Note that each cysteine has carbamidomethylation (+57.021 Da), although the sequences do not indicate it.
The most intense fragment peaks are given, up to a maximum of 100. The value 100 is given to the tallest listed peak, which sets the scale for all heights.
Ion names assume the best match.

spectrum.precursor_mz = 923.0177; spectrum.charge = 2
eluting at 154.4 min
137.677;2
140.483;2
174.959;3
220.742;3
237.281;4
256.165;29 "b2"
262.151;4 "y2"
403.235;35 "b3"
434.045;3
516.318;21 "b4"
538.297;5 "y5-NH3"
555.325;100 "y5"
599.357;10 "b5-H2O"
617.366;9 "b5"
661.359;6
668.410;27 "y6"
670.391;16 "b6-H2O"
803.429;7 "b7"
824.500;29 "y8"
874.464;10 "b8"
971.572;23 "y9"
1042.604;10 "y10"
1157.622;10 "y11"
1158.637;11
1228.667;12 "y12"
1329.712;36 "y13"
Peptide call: [+43.0058]-VIFLTADAFGVLPPVSR
Est. probability: 0.90
PTMs: carbamylation on the N-terminus; Chemical formula: C87H137N21O23; Backbone bonds with an ion: 11 of 16; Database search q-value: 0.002

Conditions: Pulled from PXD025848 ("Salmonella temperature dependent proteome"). Biological source: Salmonella enterica subsp. enterica serovar Typhimurium str. 14028S. Late-log cells lysed in 9.3 M urea; DTT reduction, iodoacetamide alkylation, LysC/trypsin digestion; nano-LC on PepMap C18 (50 cm, 180 min gradient) with Q Exactive Plus, data-dependent MS/MS, label-free quantification. Recorded for this sample: strain: 14028s (NCTC 12023); genotype: wild type; material: whole cell lysate; treatment: growth temperature 20 °C; medium: LB medium. The digestion used trypsin.